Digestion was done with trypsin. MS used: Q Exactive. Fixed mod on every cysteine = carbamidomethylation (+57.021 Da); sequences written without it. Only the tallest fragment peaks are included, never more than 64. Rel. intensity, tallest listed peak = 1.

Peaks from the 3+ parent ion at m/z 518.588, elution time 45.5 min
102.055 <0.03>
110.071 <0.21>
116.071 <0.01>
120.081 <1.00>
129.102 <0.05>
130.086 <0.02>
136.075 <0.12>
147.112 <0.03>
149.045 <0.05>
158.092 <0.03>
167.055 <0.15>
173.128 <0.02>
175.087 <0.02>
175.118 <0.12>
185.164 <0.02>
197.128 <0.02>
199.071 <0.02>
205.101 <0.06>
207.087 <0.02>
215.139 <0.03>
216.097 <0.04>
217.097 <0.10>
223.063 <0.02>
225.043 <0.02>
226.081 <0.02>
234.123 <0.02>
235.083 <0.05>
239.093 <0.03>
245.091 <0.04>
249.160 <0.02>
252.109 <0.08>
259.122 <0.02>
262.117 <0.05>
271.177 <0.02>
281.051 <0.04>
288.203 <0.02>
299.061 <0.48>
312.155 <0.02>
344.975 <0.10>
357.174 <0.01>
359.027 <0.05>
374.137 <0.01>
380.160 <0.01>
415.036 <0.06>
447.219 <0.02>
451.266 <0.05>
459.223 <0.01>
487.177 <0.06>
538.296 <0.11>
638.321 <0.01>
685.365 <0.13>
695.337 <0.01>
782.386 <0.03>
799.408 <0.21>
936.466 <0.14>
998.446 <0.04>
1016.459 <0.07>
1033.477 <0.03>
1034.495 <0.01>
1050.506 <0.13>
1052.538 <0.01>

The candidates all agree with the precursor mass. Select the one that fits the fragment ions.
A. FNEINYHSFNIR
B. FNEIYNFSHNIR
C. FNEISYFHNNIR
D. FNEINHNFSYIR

FNEINHNFSYIR, candidate D.

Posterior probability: 0.99
Fragment matches: imm E at 102.06, imm H at 110.07, imm F at 120.08, imm Y at 136.08, y1-NH3 at 158.09, y1 at 175.12, a2 at 234.12, b2-NH3 at 245.09, int NH at 252.11, b2 at 262.12, y2-NH3 at 271.18, y2 at 288.20, int NEI at 357.17, b3-NH3 at 374.14, y3 at 451.27, y4 at 538.30, y5 at 685.37, y11-NH3++ at 695.34, y6-NH3 at 782.39, y6 at 799.41, y7 at 936.47, b8-H2O at 998.45, b8 at 1016.46, y8-NH3 at 1033.48, y8 at 1050.51